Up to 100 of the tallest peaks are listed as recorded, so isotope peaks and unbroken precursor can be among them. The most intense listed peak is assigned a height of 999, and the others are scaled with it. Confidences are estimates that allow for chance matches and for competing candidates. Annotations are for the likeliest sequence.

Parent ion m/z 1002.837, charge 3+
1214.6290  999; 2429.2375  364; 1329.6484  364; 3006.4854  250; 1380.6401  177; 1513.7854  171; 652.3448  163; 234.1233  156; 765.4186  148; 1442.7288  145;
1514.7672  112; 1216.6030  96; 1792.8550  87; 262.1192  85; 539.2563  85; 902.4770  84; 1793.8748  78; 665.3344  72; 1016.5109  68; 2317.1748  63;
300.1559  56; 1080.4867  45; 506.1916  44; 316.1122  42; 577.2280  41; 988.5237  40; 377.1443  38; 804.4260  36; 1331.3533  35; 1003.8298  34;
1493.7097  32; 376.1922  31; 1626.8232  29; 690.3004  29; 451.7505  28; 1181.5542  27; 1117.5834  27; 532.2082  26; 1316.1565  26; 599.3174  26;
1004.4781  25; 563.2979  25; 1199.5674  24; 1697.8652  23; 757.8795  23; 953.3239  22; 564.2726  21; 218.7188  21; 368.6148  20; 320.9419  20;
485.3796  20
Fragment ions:
234.1233 → a2
262.1192 → b2
300.1559 → AID internal
316.1122 → DEA internal
376.1922 → y3
377.1443 → b3
451.7505 → y7²⁺
506.1916 → b4
539.2563 → y4
577.2280 → b5
652.3448 → y5
665.3344 → y11²⁺
690.3004 → b6
765.4186 → y6
902.4770 → y7
1016.5109 → y8
1080.4867 → b9
1117.5834 → y9
1181.5542 → b10
1214.6290 → y10
1316.1565 → b23²⁺
1329.6484 → y11
1380.6401 → b12
1442.7288 → y12
1493.7097 → b13
1513.7854 → y13
1626.8232 → y14
1697.8652 → y15
1792.8550 → b16
2317.1748 → y20
3006.4854 → parent
Hits:
  NFDEAIDKFTQAIAIDPTNHILYSNR (0.99)
Formula: C134H204N36O43 | Theoretical neutral mass: 3005.4883 Da | Intensity explained: 77% | Bond coverage: 20 of 25 | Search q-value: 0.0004 | Organism: Verticillium dahliae | Neutral mass: 3005.489 Da | Order taken from the database: N1-F2, D7-F9, S24-R26

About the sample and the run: Origin (species): Verticillium dahliae JR2. Conditions of this sample: strain: JR2; material: mycelium; medium: potato dextrose medium; time: 72 h growth; extract: GFP-Trap affinity pull-down. Proteins were digested with trypsin. What were the spectra measured on? Q Exactive HF. The peak lists were processed by MaxQuant, which moves fragments of known charge to their 1+ m/z.